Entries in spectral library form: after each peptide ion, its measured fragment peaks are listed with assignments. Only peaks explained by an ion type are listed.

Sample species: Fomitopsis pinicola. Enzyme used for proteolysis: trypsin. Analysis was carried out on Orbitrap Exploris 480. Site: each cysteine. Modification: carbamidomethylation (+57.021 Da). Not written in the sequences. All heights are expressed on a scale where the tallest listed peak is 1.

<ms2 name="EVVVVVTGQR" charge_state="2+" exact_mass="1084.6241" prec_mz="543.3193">
<peaks>
  <p mz="171.149" intensity="0.226" ann="VV-CO internal"/>
  <p mz="175.119" intensity="0.236" ann="y1"/>
  <p mz="199.145" intensity="0.210" ann="VV internal"/>
  <p mz="201.123" intensity="0.656" ann="a2"/>
  <p mz="211.107" intensity="0.129" ann="b2-H2O"/>
  <p mz="229.118" intensity="0.611" ann="b2"/>
  <p mz="310.176" intensity="0.210" ann="b3-H2O"/>
  <p mz="328.186" intensity="0.263" ann="b3"/>
  <p mz="409.248" intensity="0.092" ann="b4-H2O"/>
  <p mz="427.255" intensity="0.114" ann="b4"/>
  <p mz="461.249" intensity="0.271" ann="y4"/>
  <p mz="560.313" intensity="0.585" ann="y5"/>
  <p mz="659.384" intensity="1.000" ann="y6"/>
  <p mz="758.453" intensity="0.675" ann="y7"/>
  <p mz="857.520" intensity="0.521" ann="y8"/>
</peaks>
</ms2>
How sure: high

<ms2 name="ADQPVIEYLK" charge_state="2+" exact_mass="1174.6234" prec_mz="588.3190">
<peaks>
  <p mz="129.102" intensity="0.131" ann="y1-H2O"/>
  <p mz="130.087" intensity="0.079" ann="y1-NH3"/>
  <p mz="136.076" intensity="0.130" ann="imm Y"/>
  <p mz="147.113" intensity="0.196" ann="y1"/>
  <p mz="159.077" intensity="0.200" ann="a2"/>
  <p mz="169.134" intensity="0.137" ann="PV-CO internal"/>
  <p mz="187.071" intensity="0.418" ann="b2"/>
  <p mz="197.128" intensity="0.202" ann="PV internal"/>
  <p mz="243.135" intensity="0.089" ann="IE internal"/>
  <p mz="244.093" intensity="0.114" ann="DQ internal"/>
  <p mz="260.198" intensity="0.095" ann="y2"/>
  <p mz="287.134" intensity="0.039" ann="a3"/>
  <p mz="293.113" intensity="0.054" ann="EY internal"/>
  <p mz="297.121" intensity="0.038" ann="b3-H2O"/>
  <p mz="298.105" intensity="0.034" ann="b3-NH3"/>
  <p mz="310.214" intensity="0.104" ann="PVI internal"/>
  <p mz="315.129" intensity="0.112" ann="b3"/>
  <p mz="342.203" intensity="0.045" ann="VIE internal"/>
  <p mz="406.198" intensity="0.086" ann="IEY internal"/>
  <p mz="423.262" intensity="0.188" ann="y3"/>
  <p mz="431.259" intensity="0.126" ann="y7++"/>
  <p mz="439.256" intensity="0.187" ann="PVIE internal"/>
  <p mz="486.282" intensity="0.215" ann="y8-H2O++"/>
  <p mz="505.264" intensity="0.032" ann="VIEY internal"/>
  <p mz="534.294" intensity="0.052" ann="y4-H2O"/>
  <p mz="544.289" intensity="0.026" ann="y9-NH3++"/>
  <p mz="552.304" intensity="0.212" ann="y4"/>
  <p mz="602.316" intensity="0.208" ann="PVIEY internal"/>
  <p mz="665.386" intensity="0.349" ann="y5"/>
  <p mz="715.408" intensity="0.075" ann="PVIEYL internal"/>
  <p mz="764.452" intensity="0.153" ann="y6"/>
  <p mz="861.508" intensity="1.000" ann="y7"/>
  <p mz="971.548" intensity="0.024" ann="y8-H2O"/>
  <p mz="972.532" intensity="0.109" ann="y8-NH3"/>
</peaks>
</ms2>
How sure: high

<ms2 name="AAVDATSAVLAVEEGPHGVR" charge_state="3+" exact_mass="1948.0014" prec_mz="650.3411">
<peaks>
  <p mz="143.082" intensity="0.609" ann="b2"/>
  <p mz="143.118" intensity="0.190" ann="AV-CO internal"/>
  <p mz="159.076" intensity="0.073" ann="SA internal"/>
  <p mz="171.113" intensity="0.129" ann="AV internal"/>
  <p mz="173.092" intensity="0.041" ann="AT internal"/>
  <p mz="175.119" intensity="0.124" ann="y1"/>
  <p mz="185.129" intensity="0.057" ann="LA internal"/>
  <p mz="185.165" intensity="0.049" ann="VL-CO internal"/>
  <p mz="187.071" intensity="0.057" ann="DA internal"/>
  <p mz="187.107" intensity="0.071" ann="VD-CO internal"/>
  <p mz="213.160" intensity="0.032" ann="VL internal"/>
  <p mz="215.103" intensity="0.210" ann="VD internal"/>
  <p mz="229.117" intensity="0.031" ann="VE internal"/>
  <p mz="242.114" intensity="0.155" ann="ATS-H2O internal"/>
  <p mz="242.150" intensity="0.121" ann="b3"/>
  <p mz="258.145" intensity="0.146" ann="SAV internal"/>
  <p mz="260.124" intensity="0.131" ann="ATS internal"/>
  <p mz="270.109" intensity="0.050" ann="DAT-H2O internal"/>
  <p mz="274.188" intensity="0.026" ann="y2"/>
  <p mz="284.197" intensity="0.106" ann="AVL internal"/>
  <p mz="286.140" intensity="0.167" ann="AVD internal"/>
  <p mz="288.118" intensity="0.077" ann="DAT internal"/>
  <p mz="329.184" intensity="0.033" ann="a4"/>
  <p mz="331.160" intensity="0.045" ann="ATSA internal"/>
  <p mz="331.207" intensity="0.174" ann="y3"/>
  <p mz="355.234" intensity="0.034" ann="AVLA internal"/>
  <p mz="357.181" intensity="0.146" ann="b4"/>
  <p mz="359.193" intensity="0.092" ann="TSAV internal"/>
  <p mz="367.193" intensity="0.031" ann="y7-H2O++"/>
  <p mz="371.229" intensity="0.051" ann="SAVL internal"/>
  <p mz="376.198" intensity="0.027" ann="y7++"/>
  <p mz="387.187" intensity="0.026" ann="VDAT internal"/>
  <p mz="440.717" intensity="0.051" ann="y8++"/>
  <p mz="490.252" intensity="0.098" ann="y9++"/>
  <p mz="517.261" intensity="0.032" ann="y10-NH3++"/>
  <p mz="525.768" intensity="0.115" ann="y10++"/>
  <p mz="565.320" intensity="0.166" ann="y5"/>
  <p mz="582.312" intensity="0.125" ann="y11++"/>
  <p mz="598.284" intensity="0.033" ann="b7-H2O"/>
  <p mz="622.341" intensity="0.415" ann="y6"/>
  <p mz="631.849" intensity="0.077" ann="y12++"/>
  <p mz="667.360" intensity="0.042" ann="y13++"/>
  <p mz="710.880" intensity="0.046" ann="y14++"/>
  <p mz="751.386" intensity="0.317" ann="y7"/>
  <p mz="761.407" intensity="0.051" ann="y15++"/>
  <p mz="796.926" intensity="0.046" ann="y16++"/>
  <p mz="854.448" intensity="0.041" ann="y17++"/>
  <p mz="862.417" intensity="0.044" ann="y8-H2O"/>
  <p mz="880.427" intensity="0.649" ann="y8"/>
  <p mz="979.495" intensity="0.693" ann="y9"/>
  <p mz="1033.510" intensity="0.037" ann="y10-NH3"/>
  <p mz="1050.532" intensity="1.000" ann="y10"/>
  <p mz="1146.587" intensity="0.029" ann="y11-NH3"/>
  <p mz="1163.617" intensity="0.787" ann="y11"/>
  <p mz="1262.687" intensity="0.216" ann="y12"/>
  <p mz="1333.730" intensity="0.082" ann="y13"/>
  <p mz="1420.761" intensity="0.059" ann="y14"/>
</peaks>
</ms2>
How sure: high